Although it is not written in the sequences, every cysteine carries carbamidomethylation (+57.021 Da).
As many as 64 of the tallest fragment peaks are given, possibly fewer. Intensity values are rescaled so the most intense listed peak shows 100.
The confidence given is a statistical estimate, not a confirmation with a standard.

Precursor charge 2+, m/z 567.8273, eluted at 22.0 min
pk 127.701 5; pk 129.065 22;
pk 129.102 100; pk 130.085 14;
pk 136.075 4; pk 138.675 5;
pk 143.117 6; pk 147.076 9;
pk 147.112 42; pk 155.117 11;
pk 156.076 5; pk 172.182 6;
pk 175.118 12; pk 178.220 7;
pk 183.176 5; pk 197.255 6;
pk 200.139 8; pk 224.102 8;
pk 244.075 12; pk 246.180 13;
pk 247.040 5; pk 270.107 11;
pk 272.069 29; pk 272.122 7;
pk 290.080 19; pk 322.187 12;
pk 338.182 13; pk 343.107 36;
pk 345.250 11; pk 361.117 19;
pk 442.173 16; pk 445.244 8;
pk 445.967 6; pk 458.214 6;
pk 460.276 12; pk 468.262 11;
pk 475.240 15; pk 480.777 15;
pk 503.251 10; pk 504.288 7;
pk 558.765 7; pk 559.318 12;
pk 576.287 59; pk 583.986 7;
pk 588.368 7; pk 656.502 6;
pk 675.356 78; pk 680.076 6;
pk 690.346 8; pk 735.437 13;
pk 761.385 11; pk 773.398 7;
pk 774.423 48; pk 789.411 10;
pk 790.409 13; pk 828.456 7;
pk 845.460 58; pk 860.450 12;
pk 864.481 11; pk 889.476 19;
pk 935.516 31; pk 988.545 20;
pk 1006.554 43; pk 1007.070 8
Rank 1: KAAEFKDVVK (prob. 0.99)
PTMs: none
Error: -3.9 ppm
Bond coverage: 9 of 9
From protein: Fumarate hydratase class II (fumC, A5FAJ1)
Residues: 175-184
Organism: Flavobacterium johnsoniae
Residues the ladder does not order: none
Peak identities:
y1: 147.112
y2: 246.180
y3: 345.250
y4: 460.276
y5: 588.368
y6: 735.437
y7: 864.481
y8: 935.516
y8(2+): 468.262
y9: 1006.554
b2: 200.139
b7: 790.409
b8: 889.476
b8(2+): 445.244
b9: 988.545
y1-18: 129.102
y1-17: 130.085
p-17(2+): 559.318
AAE internal: 272.122

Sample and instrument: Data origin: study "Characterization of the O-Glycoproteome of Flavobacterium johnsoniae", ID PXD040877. The sample originates from Flavobacterium johnsoniae UW101. Sample conditions: strain: UW101; extract: SDS-PAGE gel bands, trypsin digest. enzyme=trypsin. Measured on Orbitrap Fusion Lumos.